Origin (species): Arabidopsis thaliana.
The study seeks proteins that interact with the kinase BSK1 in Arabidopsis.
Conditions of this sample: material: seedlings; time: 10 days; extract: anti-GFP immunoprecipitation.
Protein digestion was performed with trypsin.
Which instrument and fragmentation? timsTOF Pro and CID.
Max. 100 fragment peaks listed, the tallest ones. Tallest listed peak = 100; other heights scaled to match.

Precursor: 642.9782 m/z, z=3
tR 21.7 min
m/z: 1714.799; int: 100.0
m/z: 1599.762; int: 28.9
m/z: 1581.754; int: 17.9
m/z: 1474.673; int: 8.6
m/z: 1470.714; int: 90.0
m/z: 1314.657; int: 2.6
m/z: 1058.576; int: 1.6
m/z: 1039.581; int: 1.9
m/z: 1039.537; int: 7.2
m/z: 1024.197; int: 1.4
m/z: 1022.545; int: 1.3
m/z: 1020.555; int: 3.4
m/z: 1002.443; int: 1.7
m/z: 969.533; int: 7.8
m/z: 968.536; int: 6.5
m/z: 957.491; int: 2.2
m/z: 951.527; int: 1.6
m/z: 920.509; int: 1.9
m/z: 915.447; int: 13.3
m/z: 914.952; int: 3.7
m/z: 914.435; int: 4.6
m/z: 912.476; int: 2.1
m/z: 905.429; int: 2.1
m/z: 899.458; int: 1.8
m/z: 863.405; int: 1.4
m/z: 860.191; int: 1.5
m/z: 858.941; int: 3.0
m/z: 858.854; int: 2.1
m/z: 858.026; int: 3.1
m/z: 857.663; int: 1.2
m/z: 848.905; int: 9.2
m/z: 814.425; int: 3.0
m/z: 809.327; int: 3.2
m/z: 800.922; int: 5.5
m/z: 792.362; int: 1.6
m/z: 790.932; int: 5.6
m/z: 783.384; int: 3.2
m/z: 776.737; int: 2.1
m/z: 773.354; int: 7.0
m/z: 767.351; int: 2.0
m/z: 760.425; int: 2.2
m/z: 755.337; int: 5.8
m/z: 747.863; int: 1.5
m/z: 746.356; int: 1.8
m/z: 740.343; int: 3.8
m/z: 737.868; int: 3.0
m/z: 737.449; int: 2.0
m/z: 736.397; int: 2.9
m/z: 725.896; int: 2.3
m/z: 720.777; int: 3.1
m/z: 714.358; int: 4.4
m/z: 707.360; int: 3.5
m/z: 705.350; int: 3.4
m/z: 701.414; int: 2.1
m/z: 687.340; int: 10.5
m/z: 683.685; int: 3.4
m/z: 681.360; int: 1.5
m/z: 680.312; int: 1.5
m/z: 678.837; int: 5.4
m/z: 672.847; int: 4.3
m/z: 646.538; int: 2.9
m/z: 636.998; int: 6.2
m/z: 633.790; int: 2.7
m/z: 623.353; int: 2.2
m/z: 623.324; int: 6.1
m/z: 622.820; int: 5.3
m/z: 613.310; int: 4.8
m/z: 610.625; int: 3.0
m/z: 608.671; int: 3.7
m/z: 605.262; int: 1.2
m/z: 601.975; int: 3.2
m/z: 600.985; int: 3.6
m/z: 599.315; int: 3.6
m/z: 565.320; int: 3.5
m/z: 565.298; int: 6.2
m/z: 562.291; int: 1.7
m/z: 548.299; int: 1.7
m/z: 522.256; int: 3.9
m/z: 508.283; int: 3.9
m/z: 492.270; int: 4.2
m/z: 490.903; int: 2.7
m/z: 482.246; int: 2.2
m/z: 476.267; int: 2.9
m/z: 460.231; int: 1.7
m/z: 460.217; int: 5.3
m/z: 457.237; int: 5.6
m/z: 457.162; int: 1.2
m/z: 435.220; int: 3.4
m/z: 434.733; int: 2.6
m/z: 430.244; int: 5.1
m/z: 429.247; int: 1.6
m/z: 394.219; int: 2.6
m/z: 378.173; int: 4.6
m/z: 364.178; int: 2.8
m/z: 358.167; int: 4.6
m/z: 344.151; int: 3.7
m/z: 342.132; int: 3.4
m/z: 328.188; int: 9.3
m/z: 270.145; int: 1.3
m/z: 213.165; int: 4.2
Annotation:
| m/z | ion |
|---|---|
| 565.298 | y9 2+ |
| 622.820 | y10 2+ +D |
| 687.340 | y11 2+ +E |
| 1470.714 | y12 +P |
| 1599.762 | y13 +E |
| 1714.799 | y14 +D |
| 914.435 | y15 2+ +L |
| 213.165 | b2 +VL |
| 328.188 | b3 +D |
| 457.237 | b4 +E |
| 737.449 | y6-NH3 |
| 1581.754 | y13-H2O |
| 848.905 | y14-H2O 2+ |
| 905.429 | y15-H2O 2+ |
| 755.337 | b13-H2O 2+ |
| 342.132 | internal-DEP |
| 358.167 | internal-LDE |
| 457.162 | internal-PEDD |
| 623.324 | y10 2+ M+1 |
Sequence: VLDEPEDDMETRPKPR - good
Mods: none
Error: -1.3 ppm